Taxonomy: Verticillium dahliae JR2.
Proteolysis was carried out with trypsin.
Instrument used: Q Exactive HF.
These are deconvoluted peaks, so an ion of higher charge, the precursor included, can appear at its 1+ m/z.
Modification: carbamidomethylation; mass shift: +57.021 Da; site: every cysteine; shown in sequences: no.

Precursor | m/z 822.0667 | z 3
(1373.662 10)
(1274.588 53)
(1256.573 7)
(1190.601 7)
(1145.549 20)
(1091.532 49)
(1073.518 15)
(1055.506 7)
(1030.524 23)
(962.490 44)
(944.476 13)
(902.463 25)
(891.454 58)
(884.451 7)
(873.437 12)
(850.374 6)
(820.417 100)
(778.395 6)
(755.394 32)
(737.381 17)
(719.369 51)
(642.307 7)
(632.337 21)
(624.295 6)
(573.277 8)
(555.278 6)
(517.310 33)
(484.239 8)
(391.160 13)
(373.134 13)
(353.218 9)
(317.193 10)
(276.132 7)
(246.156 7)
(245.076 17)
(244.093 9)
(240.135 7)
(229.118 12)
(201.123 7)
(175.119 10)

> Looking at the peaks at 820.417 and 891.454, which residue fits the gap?
The observed gap, 71.037, agrees with the residue mass of alanine (A), 71.037.

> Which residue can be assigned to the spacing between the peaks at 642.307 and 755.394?
The residue mass of leucine or isoleucine (L/I) is 113.084, which matches the gap of 113.087.

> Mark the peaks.
175.119 is y1+; 201.123 is LS internal; 229.118 is EV internal; 240.135 is b3+; 244.093 is QD internal; 245.076 is DE internal; 246.156 is y2+; 276.132 is FQ internal; 317.193 is y3+; 353.218 is b4+; 373.134 is QDE internal; 391.160 is FQD internal; 484.239 is PALSD internal; 517.310 is y5+; 555.278 is b6+; 624.295 is b7-H2O+; 632.337 is y6+; 642.307 is b7+; 719.369 is y7+; 737.381 is b8-H2O+; 755.394 is b8+; 820.417 is y8+; 873.437 is y9-H2O+; 884.451 is b9-H2O+; 891.454 is y9+; 902.463 is b9+; 944.476 is y10-H2O+; 962.490 is y10+; 1030.524 is b10+; 1073.518 is y11-H2O+; 1091.532 is y11+; 1145.549 is b11+; 1190.601 is y12+; 1256.573 is b12-H2O+; 1274.588 is b12+; 1373.662 is b13+

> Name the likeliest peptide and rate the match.
APALSDSIFQDEVEAATSDSLAAR (0.98)

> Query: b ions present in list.
b3, b4, b6, b7, b8, b9, b10, b11, b12 and b13.